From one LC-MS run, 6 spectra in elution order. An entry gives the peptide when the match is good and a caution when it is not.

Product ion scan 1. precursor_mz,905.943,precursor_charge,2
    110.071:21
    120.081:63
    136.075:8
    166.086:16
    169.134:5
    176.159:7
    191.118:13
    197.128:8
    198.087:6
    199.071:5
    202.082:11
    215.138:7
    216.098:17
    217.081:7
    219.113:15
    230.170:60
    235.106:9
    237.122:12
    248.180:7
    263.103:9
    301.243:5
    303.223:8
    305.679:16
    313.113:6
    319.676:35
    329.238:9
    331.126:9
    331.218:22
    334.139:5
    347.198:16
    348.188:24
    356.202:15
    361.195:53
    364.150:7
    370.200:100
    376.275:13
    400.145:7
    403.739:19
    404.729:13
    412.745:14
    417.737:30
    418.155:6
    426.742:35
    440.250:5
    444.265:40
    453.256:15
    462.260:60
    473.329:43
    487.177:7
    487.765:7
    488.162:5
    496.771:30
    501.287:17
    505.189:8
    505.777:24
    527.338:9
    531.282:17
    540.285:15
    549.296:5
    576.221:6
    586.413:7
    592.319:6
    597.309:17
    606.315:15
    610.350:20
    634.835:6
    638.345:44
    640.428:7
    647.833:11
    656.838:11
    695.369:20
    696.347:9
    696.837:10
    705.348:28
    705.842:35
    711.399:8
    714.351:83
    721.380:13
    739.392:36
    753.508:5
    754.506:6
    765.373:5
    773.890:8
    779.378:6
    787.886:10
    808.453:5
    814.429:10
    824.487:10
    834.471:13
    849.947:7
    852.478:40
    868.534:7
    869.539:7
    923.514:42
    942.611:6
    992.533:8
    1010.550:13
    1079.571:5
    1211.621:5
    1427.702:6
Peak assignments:
b12++: 714.351
Imm-F: 120.081
b7++: 462.260
intact tag: 230.170
b4+: 638.345
b7+: 923.514
b2+: 444.265
b6+: 852.478
b5+: 739.392
b12-NH3++: 705.842
b8-H2O++: 496.771
b12-H2O++: 705.348
b8++: 505.777
Imm-H: 110.071
a4+: 610.350
b10-H2O++: 597.309
b3+: 501.287
internal-NT: 216.098
y1+: 166.086
b10++: 606.315
b9-H2O++: 540.285
b7-H2O++: 453.256
y2-H2O+: 219.113
b5-H2O+: 721.380
b8+: 1010.550
b6-H2O+: 834.471
y2+: 237.122
b11-H2O++: 647.833
internal-SN: 202.082
b11++: 656.838
b13++: 787.886
a6+: 824.487
internal-DF-CO: 235.106
b1+: 329.238
internal-NTD: 331.126
internal-DF: 263.103
a5+: 711.399
b8-H2O+: 992.533
internal-TL-H2O: 197.128
internal-TD: 217.081
internal-TL: 215.138
internal-TDF: 364.150
b13-NH3++: 779.378
internal-NT-H2O: 198.087
b12+: 1427.702
internal-NTD-H2O: 313.113
internal-SNTD: 418.155
b9++: 549.296
a1+: 301.243
internal-DFA: 334.139
internal-TD-H2O: 199.071
b10+: 1211.621
b9-H2O+: 1079.571
Plausible peptides:
  [TMT6plex]-VDGHTLASSNTDFAF - 99%

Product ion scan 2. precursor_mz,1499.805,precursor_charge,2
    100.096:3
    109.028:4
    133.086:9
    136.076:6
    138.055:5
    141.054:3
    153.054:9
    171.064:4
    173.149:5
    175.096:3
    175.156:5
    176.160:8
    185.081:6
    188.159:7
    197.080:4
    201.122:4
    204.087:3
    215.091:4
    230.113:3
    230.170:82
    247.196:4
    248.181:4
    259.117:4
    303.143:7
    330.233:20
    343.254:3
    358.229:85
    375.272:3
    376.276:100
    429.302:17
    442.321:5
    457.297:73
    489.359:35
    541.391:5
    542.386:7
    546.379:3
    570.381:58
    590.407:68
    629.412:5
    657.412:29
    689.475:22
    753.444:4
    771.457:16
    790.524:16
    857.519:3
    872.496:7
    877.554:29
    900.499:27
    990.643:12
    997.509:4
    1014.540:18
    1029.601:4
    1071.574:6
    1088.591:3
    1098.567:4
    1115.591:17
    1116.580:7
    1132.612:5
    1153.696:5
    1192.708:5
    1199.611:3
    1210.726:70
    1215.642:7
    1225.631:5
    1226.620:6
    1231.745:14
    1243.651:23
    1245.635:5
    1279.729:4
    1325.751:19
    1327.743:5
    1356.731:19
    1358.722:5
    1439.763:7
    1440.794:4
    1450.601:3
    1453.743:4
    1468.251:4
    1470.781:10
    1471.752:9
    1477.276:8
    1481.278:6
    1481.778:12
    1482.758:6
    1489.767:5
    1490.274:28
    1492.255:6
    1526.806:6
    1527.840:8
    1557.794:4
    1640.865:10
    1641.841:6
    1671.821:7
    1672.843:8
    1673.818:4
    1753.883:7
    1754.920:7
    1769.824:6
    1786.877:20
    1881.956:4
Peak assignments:
y1+: 376.276
b1+: 358.229
intact tag: 230.170
b2+: 457.297
y9+: 1210.726
y3+: 590.407
b3+: 570.381
y2+: 489.359
y6+: 877.554
b4+: 657.412
precursor-NH3++: 1490.274
b6+: 900.499
b9+: 1243.651
y4+: 689.475
b14+: 1786.877
a1+: 330.233
y10+: 1325.751
b10+: 1356.731
b7+: 1014.540
a2+: 429.302
b8+: 1115.591
b5+: 771.457
y5+: 790.524
y7+: 990.643
y13+: 1640.865
b11+: 1470.781
a3+: 542.386
b9-NH3+: 1226.620
Imm-Y: 136.076
b9-H2O+: 1225.631
y8+: 1153.696
y9-H2O+: 1192.708
b5-H2O+: 753.444
b7-NH3+: 997.509
b12+: 1557.794
internal-LS: 201.122
b8-NH3+: 1098.567
b11-NH3+: 1453.743
internal-TQ: 230.113
Plausible peptides:
  [TMT6plex]-QVLSNENTQLNSNN[Deamidated]GYLSTVTIK[TMT6plex] isolated at M+2 - 90%

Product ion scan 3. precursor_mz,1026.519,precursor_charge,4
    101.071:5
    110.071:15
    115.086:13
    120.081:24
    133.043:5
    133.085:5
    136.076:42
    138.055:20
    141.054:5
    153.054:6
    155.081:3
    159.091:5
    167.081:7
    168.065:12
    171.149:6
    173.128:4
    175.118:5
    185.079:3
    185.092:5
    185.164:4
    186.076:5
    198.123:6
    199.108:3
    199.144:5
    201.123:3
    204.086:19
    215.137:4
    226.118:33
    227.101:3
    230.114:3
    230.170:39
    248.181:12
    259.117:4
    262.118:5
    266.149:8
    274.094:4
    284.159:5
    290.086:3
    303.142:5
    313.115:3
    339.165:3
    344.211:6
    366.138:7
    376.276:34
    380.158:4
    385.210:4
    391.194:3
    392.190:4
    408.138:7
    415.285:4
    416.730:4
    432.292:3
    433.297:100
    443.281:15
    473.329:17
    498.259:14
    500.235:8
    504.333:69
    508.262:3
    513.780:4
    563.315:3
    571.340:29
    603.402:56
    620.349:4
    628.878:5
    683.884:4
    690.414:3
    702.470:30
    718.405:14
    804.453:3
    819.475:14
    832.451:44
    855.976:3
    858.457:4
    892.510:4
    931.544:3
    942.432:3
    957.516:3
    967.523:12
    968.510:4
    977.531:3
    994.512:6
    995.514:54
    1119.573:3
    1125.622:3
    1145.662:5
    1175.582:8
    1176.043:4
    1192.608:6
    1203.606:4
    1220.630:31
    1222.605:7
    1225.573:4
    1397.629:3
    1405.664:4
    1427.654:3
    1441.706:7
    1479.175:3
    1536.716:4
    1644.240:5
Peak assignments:
y2+: 433.297
y3+: 504.333
y4+: 603.402
b6+: 995.514
b5+: 832.451
Imm-Y: 136.076
intact tag: 230.170
y1+: 376.276
internal-PQ: 226.118
b8+: 1220.630
y5+: 702.470
b3+: 571.340
Imm-F: 120.081
Imm-H: 110.071
b2+: 443.281
b4+: 718.405
a6+: 967.523
internal-PSVTD: 500.235
internal-PSV-H2O: 266.149
internal-PS-H2O: 167.081
b1+: 344.211
y20++: 1192.608
internal-VV-CO: 171.149
internal-PQ-CO: 198.123
internal-FN: 262.118
internal-PS: 185.092
y10+: 1145.662
Imm-Q: 101.071
internal-VV: 199.144
internal-PSV: 284.159
a2+: 415.285
internal-PSVT: 385.210
b25++: 1536.716
internal-VT-CO: 173.128
b8-NH3+: 1203.606
a5+: 804.453
internal-VT: 201.123
a4+: 690.414
internal-TQ: 230.114
Plausible peptides:
  [TMT6plex]-NVQFNYPQPSVTDVTQNSFHN[Deamidated]YFGGSEIVVAGK[TMT6plex] - 40%
  [TMT6plex]-NVQFNYPQPSVTDVTQN[Deamidated]SFHNYFGGSEIVVAGK[TMT6plex] - 35%
  [TMT6plex]-NVQFNYPQPSVTDVTQ[Deamidated]NSFHNYFGGSEIVVAGK[TMT6plex] - 10%

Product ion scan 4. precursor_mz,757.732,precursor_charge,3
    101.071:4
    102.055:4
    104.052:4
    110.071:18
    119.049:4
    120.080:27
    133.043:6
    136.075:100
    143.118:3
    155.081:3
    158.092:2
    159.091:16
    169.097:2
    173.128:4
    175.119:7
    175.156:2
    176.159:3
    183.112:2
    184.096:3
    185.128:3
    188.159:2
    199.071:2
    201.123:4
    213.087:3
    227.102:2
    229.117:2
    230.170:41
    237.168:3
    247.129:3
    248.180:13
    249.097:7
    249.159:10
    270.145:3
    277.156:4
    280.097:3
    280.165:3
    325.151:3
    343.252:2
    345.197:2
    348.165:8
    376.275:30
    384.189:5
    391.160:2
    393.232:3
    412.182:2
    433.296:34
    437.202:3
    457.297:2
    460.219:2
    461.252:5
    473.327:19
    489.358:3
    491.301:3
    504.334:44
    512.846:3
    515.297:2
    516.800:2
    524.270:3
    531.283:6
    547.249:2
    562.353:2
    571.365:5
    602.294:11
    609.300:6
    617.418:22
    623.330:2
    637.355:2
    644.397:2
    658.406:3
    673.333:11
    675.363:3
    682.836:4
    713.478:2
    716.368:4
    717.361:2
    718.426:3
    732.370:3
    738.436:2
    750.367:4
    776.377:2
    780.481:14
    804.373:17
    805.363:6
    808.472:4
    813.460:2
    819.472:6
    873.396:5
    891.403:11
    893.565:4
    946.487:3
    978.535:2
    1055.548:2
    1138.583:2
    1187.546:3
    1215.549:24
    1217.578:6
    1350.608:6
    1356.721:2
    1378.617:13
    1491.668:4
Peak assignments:
Imm-Y: 136.075
y3+: 504.334
intact tag: 230.170
y2+: 433.296
y1+: 376.275
b11+: 1215.549
y4+: 617.418
b6+: 804.373
y5+: 780.481
b12+: 1378.617
b5+: 673.333
b7+: 891.403
b4+: 602.294
internal-YL-CO: 249.159
b7-H2O+: 873.396
Imm-M: 104.052
Imm-E: 102.055
internal-YL: 277.156
internal-SL: 201.123
internal-SL-CO: 173.128
y6+: 893.565
internal-IA: 185.128
internal-LD[Dehydrated]GG: 325.151
internal-SL-H2O: 183.112
a6+: 776.377
Plausible peptides:
  [TMT6plex]-GEADAMSLD[Dehydrated]GGYLYIAGK[TMT6plex] - 65%
  [TMT6plex]-GEADAMS[Dehydrated]LDGGYLYIAGK[TMT6plex] - 20%

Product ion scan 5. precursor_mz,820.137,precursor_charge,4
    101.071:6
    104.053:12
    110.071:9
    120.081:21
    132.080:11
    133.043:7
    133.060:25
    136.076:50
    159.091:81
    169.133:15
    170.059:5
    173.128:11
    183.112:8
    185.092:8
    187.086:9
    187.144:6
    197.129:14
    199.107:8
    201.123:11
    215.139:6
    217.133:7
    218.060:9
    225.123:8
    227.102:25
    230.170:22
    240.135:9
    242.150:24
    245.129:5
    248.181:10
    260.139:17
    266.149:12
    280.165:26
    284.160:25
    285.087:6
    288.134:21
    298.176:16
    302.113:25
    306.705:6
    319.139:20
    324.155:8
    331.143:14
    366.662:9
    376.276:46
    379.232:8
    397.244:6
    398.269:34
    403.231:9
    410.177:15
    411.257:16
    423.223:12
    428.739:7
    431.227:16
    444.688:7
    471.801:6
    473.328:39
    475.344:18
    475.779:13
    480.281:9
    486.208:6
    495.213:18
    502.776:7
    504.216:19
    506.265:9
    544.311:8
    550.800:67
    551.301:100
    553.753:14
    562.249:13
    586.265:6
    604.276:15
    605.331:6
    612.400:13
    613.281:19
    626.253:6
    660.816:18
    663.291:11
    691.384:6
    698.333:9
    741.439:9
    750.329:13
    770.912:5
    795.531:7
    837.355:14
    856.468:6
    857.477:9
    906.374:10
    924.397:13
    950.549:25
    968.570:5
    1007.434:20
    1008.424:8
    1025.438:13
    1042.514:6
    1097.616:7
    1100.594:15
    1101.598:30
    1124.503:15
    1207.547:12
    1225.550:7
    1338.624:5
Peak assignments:
Imm-W: 159.091
Imm-Y: 136.076
internal-PVT-H2O: 280.165
y1+: 133.060
y2-NH3+: 302.113
intact tag: 230.170
b8-H2O+: 1007.434
y2+: 319.139
internal-PVT: 298.176
b9+: 1124.503
b6+: 837.355
internal-LGC[Carbamidomethyl]: 331.143
b8+: 1025.438
b3+: 562.249
b7+: 924.397
b5+: 750.329
Imm-M: 104.053
internal-PEPV: 423.223
b10-H2O+: 1207.547
b4+: 663.291
b7-H2O+: 906.374
internal-PEP: 324.155
b10+: 1225.550
Imm-C(cam): 133.043
internal-PVTV: 397.244
y9+: 1042.514
b11+: 1338.624
Plausible peptides:
  [TMT6plex]-C[Carbamidomethyl]GDTSSSTVTLGC[Carbamidomethyl]LVSSYMPEPVTVTWN - 90%

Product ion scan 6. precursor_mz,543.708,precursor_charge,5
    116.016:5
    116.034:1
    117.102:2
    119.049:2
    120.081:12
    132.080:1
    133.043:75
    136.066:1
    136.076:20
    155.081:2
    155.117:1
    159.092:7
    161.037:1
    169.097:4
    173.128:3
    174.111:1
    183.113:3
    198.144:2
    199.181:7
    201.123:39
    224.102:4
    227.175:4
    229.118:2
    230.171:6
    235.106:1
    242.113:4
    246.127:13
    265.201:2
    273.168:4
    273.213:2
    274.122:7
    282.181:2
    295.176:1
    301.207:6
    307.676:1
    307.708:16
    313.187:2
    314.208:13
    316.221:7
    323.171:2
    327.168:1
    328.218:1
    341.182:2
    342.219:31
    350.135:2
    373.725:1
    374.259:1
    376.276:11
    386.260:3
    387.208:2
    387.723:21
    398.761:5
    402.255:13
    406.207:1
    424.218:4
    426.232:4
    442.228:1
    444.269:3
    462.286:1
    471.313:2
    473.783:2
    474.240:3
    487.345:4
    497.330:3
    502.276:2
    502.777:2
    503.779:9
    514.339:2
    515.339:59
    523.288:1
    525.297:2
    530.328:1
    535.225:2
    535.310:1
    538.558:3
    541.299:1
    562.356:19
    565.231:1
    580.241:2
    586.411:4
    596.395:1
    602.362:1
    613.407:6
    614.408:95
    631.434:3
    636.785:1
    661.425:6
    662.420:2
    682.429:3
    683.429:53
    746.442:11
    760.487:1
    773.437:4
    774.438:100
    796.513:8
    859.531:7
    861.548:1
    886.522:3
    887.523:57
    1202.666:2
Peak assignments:
b5+: 774.438
b4+: 614.408
Imm-C(cam): 133.043
b3+: 515.339
b6+: 887.523
internal-IS: 201.123
Imm-Y: 136.076
y2+: 562.356
internal-TLV: 314.208
b2+: 402.255
internal-C[Carbamidomethyl]L-CO: 246.127
Imm-F: 120.081
y1+: 376.276
a5+: 746.442
a6+: 859.531
internal-LI-CO: 199.181
internal-C[Carbamidomethyl]L: 274.122
Imm-W: 159.092
b1+: 301.207
intact tag: 230.171
y3+: 661.425
a4+: 586.411
internal-LI: 227.175
a3+: 487.345
y2-NH3++: 273.168
internal-PGS-H2O: 224.102
internal-PGS: 242.113
internal-IS-H2O: 183.113
internal-TLVC[Carbamidomethyl]: 474.240
b3-H2O+: 497.330
internal-IS-CO: 173.128
b9+: 1202.666
internal-C[Carbamidomethyl]LI: 387.208
internal-PG: 155.081
internal-SDF: 350.135
a1+: 273.213
internal-PGSV: 341.182
y5+: 861.548
internal-PGSVTV: 541.299
y4+: 760.487
a2+: 374.259
internal-PGSVT: 442.228
b4-H2O+: 596.395
Plausible peptides:
  [TMT6plex]-ATLVC[Carbamidomethyl]LISDFYPGSVTVVWK[TMT6plex] isolated at M+1 - 99%

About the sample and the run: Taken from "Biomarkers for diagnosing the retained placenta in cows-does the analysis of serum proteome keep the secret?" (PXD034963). The specimen is from Bos taurus. Conditions of this sample: material: serum; time: 12-24 h after calving; mixed groups: retained placenta and physiologic puerperium samples plus pooled internal standard. For digestion, trypsin was used. Instrument used: Q Exactive.